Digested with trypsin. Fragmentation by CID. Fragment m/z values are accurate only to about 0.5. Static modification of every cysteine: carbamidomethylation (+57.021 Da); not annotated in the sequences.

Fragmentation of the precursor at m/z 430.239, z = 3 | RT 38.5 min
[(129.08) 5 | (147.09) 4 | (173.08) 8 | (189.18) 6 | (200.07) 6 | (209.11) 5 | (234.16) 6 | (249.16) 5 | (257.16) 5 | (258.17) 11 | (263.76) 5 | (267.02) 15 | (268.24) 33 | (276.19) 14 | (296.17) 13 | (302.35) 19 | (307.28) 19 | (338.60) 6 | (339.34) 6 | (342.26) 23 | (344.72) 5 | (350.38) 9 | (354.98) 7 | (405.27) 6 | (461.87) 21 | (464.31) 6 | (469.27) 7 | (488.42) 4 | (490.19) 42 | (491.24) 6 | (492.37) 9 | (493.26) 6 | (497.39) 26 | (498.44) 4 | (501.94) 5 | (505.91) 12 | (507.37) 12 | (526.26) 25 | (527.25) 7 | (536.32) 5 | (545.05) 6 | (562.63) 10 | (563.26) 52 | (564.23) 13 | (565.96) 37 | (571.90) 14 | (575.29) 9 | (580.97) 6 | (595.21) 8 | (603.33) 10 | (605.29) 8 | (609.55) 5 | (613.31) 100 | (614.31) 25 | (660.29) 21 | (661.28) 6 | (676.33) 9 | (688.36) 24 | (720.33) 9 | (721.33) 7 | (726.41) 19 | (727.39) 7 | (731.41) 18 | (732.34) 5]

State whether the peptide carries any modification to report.
No, nothing to report.

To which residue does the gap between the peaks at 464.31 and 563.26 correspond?
The residue mass of valine (V) is 99.07, which matches the gap of 98.95.

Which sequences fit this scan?
1. ASHAPVLSIHEK [99%]

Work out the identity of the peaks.
147.09 y1, 276.19 y2, 526.26 y4, 613.31 y5, 307.28 y5^2, 726.41 y6, 461.87 y8^2, 497.39 y9^2, 565.96 y10^2, 296.17 b3, 464.31 b5, 563.26 b6, 676.33 b7, 507.37 b10^2, 571.90 b11^2, 129.08 y1-H2O, 258.17 y2-H2O, 268.24 a3, 527.25 y4 iso1, 564.23 b6 iso1, 614.31 y5 iso1, 727.39 y6 iso1

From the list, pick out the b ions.
b3, b5, b6, b7, b10 and b11.

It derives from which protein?
DNA 3'-5' helicase (B9G79_03685, A0A1Z3N5H0, Bdellovibrio bacteriovorus), residues 711 to 722.

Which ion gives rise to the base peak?
At m/z 613.31 the ion is y5, which denotes the last 5 residues (SIHEK), charge 1+.